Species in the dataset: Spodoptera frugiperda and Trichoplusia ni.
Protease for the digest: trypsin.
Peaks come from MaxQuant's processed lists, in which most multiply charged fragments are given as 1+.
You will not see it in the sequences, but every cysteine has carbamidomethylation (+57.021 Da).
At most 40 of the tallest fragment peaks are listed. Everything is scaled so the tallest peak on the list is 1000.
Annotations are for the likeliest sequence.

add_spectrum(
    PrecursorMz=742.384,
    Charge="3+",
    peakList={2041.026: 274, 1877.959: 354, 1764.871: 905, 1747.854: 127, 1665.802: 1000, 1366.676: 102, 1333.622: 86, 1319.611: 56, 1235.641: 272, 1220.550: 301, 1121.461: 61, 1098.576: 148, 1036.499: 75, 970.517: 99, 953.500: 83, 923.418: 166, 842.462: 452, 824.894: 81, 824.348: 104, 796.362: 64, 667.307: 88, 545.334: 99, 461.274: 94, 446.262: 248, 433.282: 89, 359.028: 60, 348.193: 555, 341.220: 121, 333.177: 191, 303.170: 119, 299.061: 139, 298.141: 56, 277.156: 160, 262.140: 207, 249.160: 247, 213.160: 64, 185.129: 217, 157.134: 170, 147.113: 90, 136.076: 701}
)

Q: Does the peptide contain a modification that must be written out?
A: The answer is no.

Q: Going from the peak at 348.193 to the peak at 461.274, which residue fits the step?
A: The two peaks differ by 113.081; this matches leucine or isoleucine (L/I), residue mass 113.084.

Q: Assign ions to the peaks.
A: 136.08: Imm-Y | 147.11: y1 | 157.13: a2 | 185.13: b2 | 213.16: LV internal | 249.16: YL-28 internal | 262.14: y2 | 277.16: YL internal | 298.14: PAE internal | 333.18: y3 | 348.19: b3 | 433.28: a4 | 446.26: y4 | 461.27: b4 | 545.33: y5 | 824.89: y15-17^2+ | 842.46: y8 | 953.50: y9-17 | 970.52: y9 | 1098.58: y10 | 1235.64: y11 | 1366.68: y12 | 1665.80: y15 | 1747.85: y16-17 | 1764.87: y16 | 1877.96: y17 | 2041.03: y18

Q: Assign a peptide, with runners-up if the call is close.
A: LAYLVGQNMHQQPAEVLADK (99%)